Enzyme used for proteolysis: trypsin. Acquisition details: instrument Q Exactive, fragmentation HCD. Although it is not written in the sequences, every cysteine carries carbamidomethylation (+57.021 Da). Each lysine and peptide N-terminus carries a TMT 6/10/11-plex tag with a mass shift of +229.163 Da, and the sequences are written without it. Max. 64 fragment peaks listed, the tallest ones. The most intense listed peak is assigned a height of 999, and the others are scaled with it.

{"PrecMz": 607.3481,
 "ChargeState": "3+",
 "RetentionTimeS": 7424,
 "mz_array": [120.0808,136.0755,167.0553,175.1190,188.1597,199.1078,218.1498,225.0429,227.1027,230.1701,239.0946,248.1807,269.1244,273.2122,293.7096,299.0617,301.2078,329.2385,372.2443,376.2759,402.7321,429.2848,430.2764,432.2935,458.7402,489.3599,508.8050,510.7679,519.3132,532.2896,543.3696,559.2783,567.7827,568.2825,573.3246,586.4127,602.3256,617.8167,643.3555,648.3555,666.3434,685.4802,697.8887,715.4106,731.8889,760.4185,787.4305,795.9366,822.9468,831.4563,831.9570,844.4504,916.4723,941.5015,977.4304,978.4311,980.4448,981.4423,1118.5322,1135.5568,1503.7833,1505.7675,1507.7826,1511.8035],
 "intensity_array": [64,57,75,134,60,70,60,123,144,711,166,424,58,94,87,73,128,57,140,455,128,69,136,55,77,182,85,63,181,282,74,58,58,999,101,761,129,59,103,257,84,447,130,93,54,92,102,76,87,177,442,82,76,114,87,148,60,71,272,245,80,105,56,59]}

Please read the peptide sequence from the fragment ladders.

The 3+ precursor ion, m/z 607.3481, has neutral mass 1819.022 Da.

The y series is read from the C-terminus and starts from water plus a proton (19.018):
y1 376.2759: +357.2581 = K(+229.16)
y2 489.3599: +113.0840 = L/I
y3 586.4127: +97.0528 = P
y4 685.4802: +99.0675 = V
Gap between the last y ion and the whole peptide (MH+): 1134.55 = an unread stretch

In the b series, reading runs from the N-terminus and begins at a proton (1.007):
b1 301.2078: +300.2005 = A with the terminal +229.16
b2 372.2443: +71.0365 = A
b3 519.3132: +147.0689 = F
b4 648.3555: +129.0423 = E
b ion 1135.5568: +487.2013 = an unread stretch

So far the sequence reads AAFE<gap 487.2013>VPLK, with masses in place of the unread parts. Read L as L or I.

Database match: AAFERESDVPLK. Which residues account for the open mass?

- RESD: calculated 487.203, observed 487.2013
The peptide's calculated mass is 1819.025 Da.

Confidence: 99%
Fragment matches:
y1 376.2759
y2 489.3599
y3 586.4127
y3^2 293.7096
y4 685.4802
y11^2 760.4185
b1 301.2078
b2 372.2443
b3 519.3132
b4 648.3555
b5^2 402.7321
b7^2 510.7679
b8 1135.5568
b8^2 568.2825
b9^2 617.8167
b10^2 666.3434
b5-17 787.4305
b6-17 916.4723
b6-17^2 458.7402
b8-17 1118.5322
b8-18^2 559.2783
a1 273.2122
F immonium 120.0808
whole tag 230.1701